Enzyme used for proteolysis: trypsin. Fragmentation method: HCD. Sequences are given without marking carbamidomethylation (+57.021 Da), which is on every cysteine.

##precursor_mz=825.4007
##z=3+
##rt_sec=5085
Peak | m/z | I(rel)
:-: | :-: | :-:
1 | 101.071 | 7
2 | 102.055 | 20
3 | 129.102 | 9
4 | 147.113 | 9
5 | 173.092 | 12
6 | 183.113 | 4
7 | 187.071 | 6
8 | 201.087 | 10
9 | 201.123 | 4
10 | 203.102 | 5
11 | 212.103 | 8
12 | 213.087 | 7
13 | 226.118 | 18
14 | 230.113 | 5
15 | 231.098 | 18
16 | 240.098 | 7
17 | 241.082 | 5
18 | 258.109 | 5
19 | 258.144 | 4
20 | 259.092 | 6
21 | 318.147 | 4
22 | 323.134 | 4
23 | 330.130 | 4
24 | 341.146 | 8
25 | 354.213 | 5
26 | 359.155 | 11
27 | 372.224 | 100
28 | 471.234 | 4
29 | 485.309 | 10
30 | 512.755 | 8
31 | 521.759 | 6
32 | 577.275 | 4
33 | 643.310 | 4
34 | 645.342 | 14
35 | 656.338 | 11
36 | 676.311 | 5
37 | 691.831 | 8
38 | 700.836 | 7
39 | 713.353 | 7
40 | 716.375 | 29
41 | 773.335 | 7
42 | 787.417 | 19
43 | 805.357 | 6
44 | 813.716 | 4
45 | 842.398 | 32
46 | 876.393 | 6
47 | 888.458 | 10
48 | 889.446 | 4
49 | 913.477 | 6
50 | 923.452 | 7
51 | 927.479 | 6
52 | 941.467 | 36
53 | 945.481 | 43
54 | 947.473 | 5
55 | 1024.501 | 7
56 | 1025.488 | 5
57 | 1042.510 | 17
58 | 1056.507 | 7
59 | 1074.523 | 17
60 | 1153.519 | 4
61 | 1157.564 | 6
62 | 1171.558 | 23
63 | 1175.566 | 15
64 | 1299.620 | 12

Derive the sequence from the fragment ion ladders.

Precursor neutral mass is 2473.180 Da (m/z 825.4007, charge state 3+).

y ions: C-terminus first, starting mass water plus a proton (19.018):
y1 147.113: +128.095 = K
y3 372.224: +225.111 = a gap that may be P + Q (this step gives no order)
y4 485.309: +113.085 = L/I
y5 645.342: +160.033 = C(+57.02)
y6 716.375: +71.033 = A
y7 787.417: +71.042 = A
y8 888.458: +101.041 = T
y9 945.481: +57.023 = G
y10 1074.523: +129.042 = E
y11 1175.566: +101.043 = T
Subtracting the last y ion from MH+: 1298.62 = a gap that this step does not resolve

b ladder from the N-terminus, baseline proton = 1.007:
b2 259.092: +258.085 = maybe E + E
b 656.338: +397.246 = a gap that this step does not resolve
b 713.353: +57.015 = G
b 842.398: +129.045 = E
b 941.467: +99.069 = V
b 1042.510: +101.043 = T
b 1171.558: +129.048 = E
b 1299.620: +128.062 = Q

So far the sequence reads {258.085}{397.246}GEVTEQTEGTAACL{225.111}K, with masses in place of the unread parts. Read L as L or I.

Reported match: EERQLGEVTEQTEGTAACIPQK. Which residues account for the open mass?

EE weighs 258.085, for the gap of 258.085.
RQL weighs 397.244, for the gap of 397.246.
PQ weighs 225.111, for the gap of 225.111.
The whole peptide comes to 2473.175 Da, against 2473.180 measured.

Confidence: high, 99%
Matched peaks: y1 147.113 | y3 372.224 | y4 485.309 | y5 645.342 | y6 716.375 | y7 787.417 | y8 888.458 | y9 945.481 | y10 1074.523 | y11 1175.566 | b2 259.092 | b5 656.338 | b6 713.353 | b7 842.398 | b8 941.467 | b8++ 471.234 | b9 1042.510 | b9++ 521.759 | b10 1171.558 | b11 1299.620 | b12++ 700.836 | y1-H2O 129.102 | y2-NH3 258.144 | y3-H2O 354.213 | y9-H2O 927.479 | y10-H2O 1056.507 | y11-H2O 1157.564 | y12-H2O++ 643.310 | b2-H2O 241.082 | b8-H2O 923.452 | b9-H2O 1024.501 | b9-NH3 1025.488 | b9-H2O++ 512.755 | b10-H2O++ 577.275 | b12-H2O++ 691.831 | a1 102.055 | a2 231.098 | a8 913.477 | internal-TA 173.092 | internal-VT-H2O 183.113 | internal-GE 187.071 | internal-VT 201.123 | internal-QT-H2O 212.103 | internal-PQ 226.118 | internal-QT 230.113 | internal-EQ-H2O 240.098 | internal-EQ 258.109 | internal-TEQ-H2O 341.146 | internal-TEQ 359.155 | immonium Q 101.071